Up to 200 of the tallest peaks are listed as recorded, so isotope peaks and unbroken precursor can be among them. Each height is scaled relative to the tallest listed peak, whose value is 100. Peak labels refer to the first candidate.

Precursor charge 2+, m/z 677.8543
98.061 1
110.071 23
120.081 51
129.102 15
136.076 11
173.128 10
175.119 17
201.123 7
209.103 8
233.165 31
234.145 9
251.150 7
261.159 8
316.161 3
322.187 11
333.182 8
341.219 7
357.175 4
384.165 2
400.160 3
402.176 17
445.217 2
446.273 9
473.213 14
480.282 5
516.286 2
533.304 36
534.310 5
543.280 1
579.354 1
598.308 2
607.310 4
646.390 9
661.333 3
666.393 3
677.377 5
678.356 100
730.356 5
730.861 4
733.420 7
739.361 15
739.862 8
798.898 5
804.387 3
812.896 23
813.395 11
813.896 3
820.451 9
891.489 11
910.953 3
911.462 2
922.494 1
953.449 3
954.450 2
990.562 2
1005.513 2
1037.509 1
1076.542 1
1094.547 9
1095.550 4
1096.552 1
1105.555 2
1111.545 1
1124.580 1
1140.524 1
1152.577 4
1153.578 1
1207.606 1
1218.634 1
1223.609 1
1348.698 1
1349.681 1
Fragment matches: 234.145 (y2) | 480.282 (y4) | 579.354 (y5) | 666.393 (y6) | 922.494 (y8) | 1037.509 (y9) | 1094.547 (y10) | 261.159 (b2) | 129.102 (y1-H2O) | 1076.542 (y10-H2O) | 233.165 (a2) | 120.081 (imm F) | 1095.550 (y10 isotope) | 1096.552 (y10 2nd isotope)
First choice: FLGDQQSVFVSK [0.99]
Modifications: none
Mass error: +0.9 ppm
Explained intensity: 24%
Bond coverage: 7 of 11
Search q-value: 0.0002
Protein match: Lysine-specific demethylase 3A (Kdm3a, Q6PCM1)
Location: 133-144
Taxon: Mus musculus
Likely also present: TYHAPAQQLTHTQFPVASSISLASR, charge 4, m/z 678.60; its peaks: 175.119 (y1) | 402.176 (b3) | 446.273 (y4) | 473.213 (b4) | 533.304 (y5) | 646.390 (y6) | 733.420 (y7) | 820.451 (y8) | 891.489 (y9) | 990.562 (y10) | 1111.545 (b10)

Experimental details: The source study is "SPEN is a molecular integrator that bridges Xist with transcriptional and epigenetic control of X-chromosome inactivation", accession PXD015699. This sample is of Mus musculus origin. Recorded for this sample: material: nuclear extract; extract: GFP-trap immunoprecipitate. enzyme=trypsin. Setup: Q Exactive HF-X, HCD.